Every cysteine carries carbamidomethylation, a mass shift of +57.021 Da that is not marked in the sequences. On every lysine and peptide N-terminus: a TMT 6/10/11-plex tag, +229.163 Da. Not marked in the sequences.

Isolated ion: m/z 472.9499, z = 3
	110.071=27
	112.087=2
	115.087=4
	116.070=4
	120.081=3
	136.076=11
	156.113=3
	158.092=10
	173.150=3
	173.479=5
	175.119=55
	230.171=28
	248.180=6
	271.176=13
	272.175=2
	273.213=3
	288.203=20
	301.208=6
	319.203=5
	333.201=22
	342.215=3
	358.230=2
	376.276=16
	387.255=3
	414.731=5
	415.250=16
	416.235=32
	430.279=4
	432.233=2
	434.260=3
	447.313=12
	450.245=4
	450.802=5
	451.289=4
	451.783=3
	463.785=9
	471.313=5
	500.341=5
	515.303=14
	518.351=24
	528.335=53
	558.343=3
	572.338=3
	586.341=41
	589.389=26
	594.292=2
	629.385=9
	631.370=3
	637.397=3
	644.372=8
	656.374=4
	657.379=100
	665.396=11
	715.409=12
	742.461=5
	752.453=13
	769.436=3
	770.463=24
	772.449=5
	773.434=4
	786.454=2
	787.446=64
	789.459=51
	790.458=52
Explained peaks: y1 (376.28), y2 (447.31), y3 (518.35), y4 (589.39), y5 (752.45), b2 (415.25), b3 (528.34), b4 (665.40), b4 2+ (333.20), b5 2+ (414.73), b6 2+ (450.25), a2 (387.26), a3 (500.34), a4 (637.40), Imm-H (110.07), Imm-Y (136.08), whole tag (230.17)
Likeliest peptide: NALHYAAAK (prob. 98%)
Theoretical neutral mass: 1415.8291 Da; Error: -0.9 ppm; Intensity explained: 31%; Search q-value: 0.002; Taxon: Chlamydomonas reinhardtii; Precursor neutral mass: 1415.828 Da; Order not fixed by the main ion series: N1-A2

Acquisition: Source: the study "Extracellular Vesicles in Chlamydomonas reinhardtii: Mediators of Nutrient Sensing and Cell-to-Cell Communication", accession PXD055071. Biological source: Chlamydomonas reinhardtii. Recorded for this sample: material: extracellular vesicles from culture medium. Proteolytic enzyme: trypsin. Instrument = Orbitrap Fusion; fragmentation = HCD.